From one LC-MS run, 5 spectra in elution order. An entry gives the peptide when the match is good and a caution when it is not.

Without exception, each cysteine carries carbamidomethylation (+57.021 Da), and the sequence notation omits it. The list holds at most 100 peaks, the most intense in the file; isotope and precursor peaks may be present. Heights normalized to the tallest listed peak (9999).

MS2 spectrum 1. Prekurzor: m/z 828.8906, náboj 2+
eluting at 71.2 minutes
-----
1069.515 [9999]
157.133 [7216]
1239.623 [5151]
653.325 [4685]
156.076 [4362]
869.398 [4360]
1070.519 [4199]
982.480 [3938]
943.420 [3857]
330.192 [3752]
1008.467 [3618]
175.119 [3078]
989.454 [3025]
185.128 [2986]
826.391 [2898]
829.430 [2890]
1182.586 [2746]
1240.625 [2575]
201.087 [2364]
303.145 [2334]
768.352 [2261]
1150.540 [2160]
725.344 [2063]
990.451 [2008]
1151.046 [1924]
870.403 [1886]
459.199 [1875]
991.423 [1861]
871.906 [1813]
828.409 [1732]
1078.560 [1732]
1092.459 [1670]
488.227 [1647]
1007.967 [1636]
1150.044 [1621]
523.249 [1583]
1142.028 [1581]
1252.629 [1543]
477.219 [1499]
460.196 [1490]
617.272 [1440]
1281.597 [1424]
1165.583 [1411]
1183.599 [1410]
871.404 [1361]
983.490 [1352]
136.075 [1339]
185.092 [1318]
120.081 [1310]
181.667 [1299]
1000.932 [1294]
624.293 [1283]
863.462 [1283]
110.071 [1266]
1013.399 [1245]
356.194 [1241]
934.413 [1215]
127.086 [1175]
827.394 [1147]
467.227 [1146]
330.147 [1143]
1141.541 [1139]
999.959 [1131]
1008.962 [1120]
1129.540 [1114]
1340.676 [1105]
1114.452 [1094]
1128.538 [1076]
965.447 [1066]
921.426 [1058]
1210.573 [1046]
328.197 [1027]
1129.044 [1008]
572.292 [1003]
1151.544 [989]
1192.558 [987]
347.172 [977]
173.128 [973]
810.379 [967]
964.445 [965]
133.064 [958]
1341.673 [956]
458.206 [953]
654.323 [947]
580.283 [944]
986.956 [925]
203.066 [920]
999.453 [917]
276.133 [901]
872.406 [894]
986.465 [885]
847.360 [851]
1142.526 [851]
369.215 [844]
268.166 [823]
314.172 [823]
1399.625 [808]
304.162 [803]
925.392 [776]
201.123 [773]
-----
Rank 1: SN[+0.9840]SQGLSLTDSVYER
Estimated probability: 0.90
Not ruled out: SNSQ[+0.9840]GLSLTDSVYER, probability 0.05
Fragment ions (top candidate):
175.12	y1
304.16	y2
467.23	y3
653.33	y5
768.35	y6
869.40	y7
982.48	y8
1069.52	y9
1239.62	y11
203.07	b2
1165.58	y10-NH3
136.08	imm(Y)
654.32	y5 iso1
870.40	y7 iso1
871.40	y7 iso2
872.41	y7 iso3
983.49	y8 iso1
1070.52	y9 iso1
1240.63	y11 iso1

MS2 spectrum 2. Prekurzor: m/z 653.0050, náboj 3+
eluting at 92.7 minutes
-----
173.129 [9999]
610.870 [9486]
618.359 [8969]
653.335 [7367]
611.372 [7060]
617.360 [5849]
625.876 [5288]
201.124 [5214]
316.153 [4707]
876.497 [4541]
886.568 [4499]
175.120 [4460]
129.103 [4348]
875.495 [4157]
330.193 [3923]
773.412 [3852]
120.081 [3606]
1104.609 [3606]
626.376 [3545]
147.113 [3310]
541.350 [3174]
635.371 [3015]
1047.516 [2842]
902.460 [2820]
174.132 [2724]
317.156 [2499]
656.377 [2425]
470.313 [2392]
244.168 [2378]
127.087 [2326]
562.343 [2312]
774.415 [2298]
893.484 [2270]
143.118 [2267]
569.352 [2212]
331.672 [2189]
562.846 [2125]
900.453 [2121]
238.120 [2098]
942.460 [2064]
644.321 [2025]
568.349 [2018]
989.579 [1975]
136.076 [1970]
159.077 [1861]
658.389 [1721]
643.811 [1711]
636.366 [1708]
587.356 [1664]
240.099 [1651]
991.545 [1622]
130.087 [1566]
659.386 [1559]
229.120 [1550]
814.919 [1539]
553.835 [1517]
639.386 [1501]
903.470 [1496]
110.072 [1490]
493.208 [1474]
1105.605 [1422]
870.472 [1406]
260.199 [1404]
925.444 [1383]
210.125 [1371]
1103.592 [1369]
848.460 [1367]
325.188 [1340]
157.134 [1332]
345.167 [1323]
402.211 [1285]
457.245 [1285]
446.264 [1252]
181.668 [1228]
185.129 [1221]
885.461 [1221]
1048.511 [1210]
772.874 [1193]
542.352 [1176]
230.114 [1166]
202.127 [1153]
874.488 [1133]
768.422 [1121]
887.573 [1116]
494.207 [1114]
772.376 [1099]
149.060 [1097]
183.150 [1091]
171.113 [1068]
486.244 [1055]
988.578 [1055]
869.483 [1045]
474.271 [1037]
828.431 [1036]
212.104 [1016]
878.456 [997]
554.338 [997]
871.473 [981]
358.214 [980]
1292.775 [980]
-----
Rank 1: DAK[+43.0058]NKLNDLEDALQQAK
Estimated probability: 0.30
Not ruled out: DAKNK[+43.0058]LNDLEDALQQAK, probability 0.05
Fragment ions (top candidate):
147.11	y1
474.27	y4
587.36	y5
658.39	y6
773.41	y7
902.46	y8
942.46	b8
129.10	y1-H2O
130.09	y1-NH3
201.12	y2-NH3
457.25	y4-NH3
229.12	y4-NH3++
925.44	b8-NH3
159.08	a2
202.13	y2-NH3 iso1
774.42	y7 iso1
903.47	y8 iso1

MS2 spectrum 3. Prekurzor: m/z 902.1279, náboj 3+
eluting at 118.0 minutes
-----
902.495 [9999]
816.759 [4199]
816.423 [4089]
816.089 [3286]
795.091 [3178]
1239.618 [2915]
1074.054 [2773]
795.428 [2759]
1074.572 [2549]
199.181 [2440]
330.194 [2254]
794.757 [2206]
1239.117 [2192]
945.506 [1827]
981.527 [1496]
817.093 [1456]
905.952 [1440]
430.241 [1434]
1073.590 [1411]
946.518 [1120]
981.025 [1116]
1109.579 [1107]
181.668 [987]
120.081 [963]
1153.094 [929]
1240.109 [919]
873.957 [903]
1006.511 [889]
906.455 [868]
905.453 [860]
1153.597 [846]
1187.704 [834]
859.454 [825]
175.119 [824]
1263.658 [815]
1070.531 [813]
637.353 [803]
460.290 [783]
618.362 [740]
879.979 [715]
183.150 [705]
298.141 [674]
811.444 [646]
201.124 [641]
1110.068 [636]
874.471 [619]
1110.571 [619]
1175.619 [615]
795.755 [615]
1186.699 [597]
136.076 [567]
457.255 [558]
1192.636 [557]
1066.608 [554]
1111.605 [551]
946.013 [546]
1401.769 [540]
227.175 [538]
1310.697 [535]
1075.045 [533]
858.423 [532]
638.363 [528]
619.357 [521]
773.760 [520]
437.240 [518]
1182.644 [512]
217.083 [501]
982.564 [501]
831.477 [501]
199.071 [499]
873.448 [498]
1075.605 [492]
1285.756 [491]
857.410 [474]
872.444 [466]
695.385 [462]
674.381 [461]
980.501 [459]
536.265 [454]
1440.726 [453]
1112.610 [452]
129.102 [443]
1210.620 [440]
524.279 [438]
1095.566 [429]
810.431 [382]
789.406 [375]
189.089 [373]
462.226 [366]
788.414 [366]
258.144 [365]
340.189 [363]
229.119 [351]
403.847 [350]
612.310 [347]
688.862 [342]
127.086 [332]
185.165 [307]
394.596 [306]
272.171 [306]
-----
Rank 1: LLGDSAGEAMDELDVIKNNVTAAISR at M+2
Estimated probability: 0.90
Fragment ions:
175.12	y1
618.36	y6
831.48	y8
945.51	y9
1073.59	y10
1186.70	y11
1285.76	y12
980.50	y18++
227.18	b2
199.18	a2
946.52	y9 iso1
1187.70	y11 iso1

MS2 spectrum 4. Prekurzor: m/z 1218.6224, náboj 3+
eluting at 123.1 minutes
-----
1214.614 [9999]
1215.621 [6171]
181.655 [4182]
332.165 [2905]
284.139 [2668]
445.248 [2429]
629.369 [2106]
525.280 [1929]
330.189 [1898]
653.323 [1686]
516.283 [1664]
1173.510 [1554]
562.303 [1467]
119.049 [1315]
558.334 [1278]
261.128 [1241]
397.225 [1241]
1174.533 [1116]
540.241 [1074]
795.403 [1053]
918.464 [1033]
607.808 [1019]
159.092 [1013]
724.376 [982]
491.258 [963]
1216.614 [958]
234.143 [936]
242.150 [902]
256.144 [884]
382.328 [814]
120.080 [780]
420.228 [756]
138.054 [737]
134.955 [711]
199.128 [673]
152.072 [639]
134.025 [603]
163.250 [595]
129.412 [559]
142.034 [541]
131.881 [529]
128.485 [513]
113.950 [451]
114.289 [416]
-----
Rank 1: M[+15.9949]IALLAPGQGSQTEGMLSPWLQLPGAADQIAAWSK at M+1
Estimated probability: 0.90
Fragment ions:
234.14	y2
420.23	y3
491.26	y4
562.30	y5
918.46	y8
1214.61	y12
607.81	y12++
261.13	b2
332.17	b3
445.25	b4
558.33	b5
629.37	b6
242.15	LQ internal
256.14	PW-CO internal
284.14	PW internal
397.23	PWL internal
525.28	PWLQ internal
540.24	PGAADQ internal
159.09	imm(W)
1215.62	y12 iso1
1216.61	y12 iso2

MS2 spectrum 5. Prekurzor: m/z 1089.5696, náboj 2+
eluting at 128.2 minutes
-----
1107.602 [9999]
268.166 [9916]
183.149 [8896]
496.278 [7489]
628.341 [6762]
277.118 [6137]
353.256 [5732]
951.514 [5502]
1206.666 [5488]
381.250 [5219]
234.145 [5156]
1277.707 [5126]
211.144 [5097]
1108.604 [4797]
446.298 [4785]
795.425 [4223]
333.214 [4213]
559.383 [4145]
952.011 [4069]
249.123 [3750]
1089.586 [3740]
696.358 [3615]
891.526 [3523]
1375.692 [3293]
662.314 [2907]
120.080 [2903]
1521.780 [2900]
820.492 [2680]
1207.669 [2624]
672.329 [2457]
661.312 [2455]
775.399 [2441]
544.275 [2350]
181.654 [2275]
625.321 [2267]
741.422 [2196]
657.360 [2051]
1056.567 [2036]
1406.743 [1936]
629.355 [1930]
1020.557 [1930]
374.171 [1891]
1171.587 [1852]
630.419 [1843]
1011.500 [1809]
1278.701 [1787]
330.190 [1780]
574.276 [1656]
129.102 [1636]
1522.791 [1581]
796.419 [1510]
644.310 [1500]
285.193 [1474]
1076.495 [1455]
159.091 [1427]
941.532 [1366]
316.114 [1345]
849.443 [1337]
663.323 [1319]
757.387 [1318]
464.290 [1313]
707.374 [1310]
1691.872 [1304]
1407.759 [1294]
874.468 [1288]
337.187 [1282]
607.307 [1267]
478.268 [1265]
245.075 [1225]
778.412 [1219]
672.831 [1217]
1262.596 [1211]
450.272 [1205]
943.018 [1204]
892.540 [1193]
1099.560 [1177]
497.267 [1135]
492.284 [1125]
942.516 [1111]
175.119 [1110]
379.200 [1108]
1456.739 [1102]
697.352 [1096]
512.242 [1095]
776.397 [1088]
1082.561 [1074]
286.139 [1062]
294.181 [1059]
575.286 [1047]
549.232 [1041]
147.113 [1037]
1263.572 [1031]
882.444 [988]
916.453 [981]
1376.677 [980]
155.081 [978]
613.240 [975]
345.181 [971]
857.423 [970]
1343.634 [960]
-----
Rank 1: FEPLGIDEAVSEAW[+3.9949]ALLVSK
Estimated probability: 0.90
Fragment ions:
147.11	y1
234.15	y2
333.21	y3
446.30	y4
559.38	y5
630.42	y6
820.49	y7
891.53	y8
1107.60	y10
1206.67	y11
1277.71	y12
1406.74	y13
1521.78	y14
1691.87	y16
951.51	y18++
277.12	b2
374.17	b3
544.28	b5
657.36	b6
129.10	y1-H2O
942.52	y18-H2O++
249.12	a2
268.17	PLG internal
286.14	GID internal
316.11	DEA internal
381.25	PLGI internal
496.28	PLGID internal
625.32	PLGIDE internal
120.08	imm(F)
159.09	imm(W)
943.02	y18-H2O++ iso1
952.01	y18++ iso1
1108.60	y10 iso1
1207.67	y11 iso1
1278.70	y12 iso1
1407.76	y13 iso1
1522.79	y14 iso1

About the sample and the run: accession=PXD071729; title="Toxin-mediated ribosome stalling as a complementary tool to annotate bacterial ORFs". Sample: Mycobacterium tuberculosis H37Rv. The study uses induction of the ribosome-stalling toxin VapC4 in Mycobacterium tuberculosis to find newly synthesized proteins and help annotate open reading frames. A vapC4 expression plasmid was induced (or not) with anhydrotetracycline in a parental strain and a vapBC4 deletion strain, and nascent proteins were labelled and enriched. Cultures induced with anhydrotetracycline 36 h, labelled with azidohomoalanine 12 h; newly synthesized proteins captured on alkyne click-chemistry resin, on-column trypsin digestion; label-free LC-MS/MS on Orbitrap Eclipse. Proteolysis was carried out with trypsin. The peptides were measured on Orbitrap Eclipse.